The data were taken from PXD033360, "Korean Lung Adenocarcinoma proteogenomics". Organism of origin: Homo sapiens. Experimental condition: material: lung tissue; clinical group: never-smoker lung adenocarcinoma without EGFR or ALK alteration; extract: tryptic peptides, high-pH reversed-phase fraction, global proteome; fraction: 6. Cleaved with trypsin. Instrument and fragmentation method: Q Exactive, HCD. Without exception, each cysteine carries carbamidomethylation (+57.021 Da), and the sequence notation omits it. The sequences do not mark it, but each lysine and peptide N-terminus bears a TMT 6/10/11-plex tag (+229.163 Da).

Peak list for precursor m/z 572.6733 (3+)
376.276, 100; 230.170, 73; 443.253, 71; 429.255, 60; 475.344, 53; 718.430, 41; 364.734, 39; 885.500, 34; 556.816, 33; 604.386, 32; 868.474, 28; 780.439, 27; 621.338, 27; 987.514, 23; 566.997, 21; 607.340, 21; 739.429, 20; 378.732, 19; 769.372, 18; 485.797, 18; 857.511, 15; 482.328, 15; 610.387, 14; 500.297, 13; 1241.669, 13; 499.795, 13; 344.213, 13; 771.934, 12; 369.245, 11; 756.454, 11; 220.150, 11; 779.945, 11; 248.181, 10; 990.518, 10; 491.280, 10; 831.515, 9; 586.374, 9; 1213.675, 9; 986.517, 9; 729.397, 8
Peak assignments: 230.170 is cleaved tag; 376.276 is y1; 378.732 is b4 2+; 443.253 is b5 2+; 475.344 is y2; 482.328 is b2-NH3; 491.280 is b6-NH3 2+; 499.795 is b6 2+; 500.297 is b6 2+ 13C; 556.816 is b7 2+; 566.997 is precursor-NH3 3+; 586.374 is y3-H2O; 604.386 is y3; 610.387 is b3-NH3; 621.338 is b8 2+; 718.430 is y4; 739.429 is b4-NH3; 756.454 is b4; 831.515 is y5; 868.474 is b5-NH3; 885.500 is b5; 1213.675 is a8; 1241.669 is b8
Leading candidate: RLQEEINEVK, 0.99
Modifications: only the fixed ones | Theoretical neutral mass: 1714.9983 Da | Share of listed intensity explained: 68% | Cleavages seen: 6 of 9 | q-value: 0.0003 | Neutral mass: 1714.998 Da | Order not shown by the fragments: R1-E4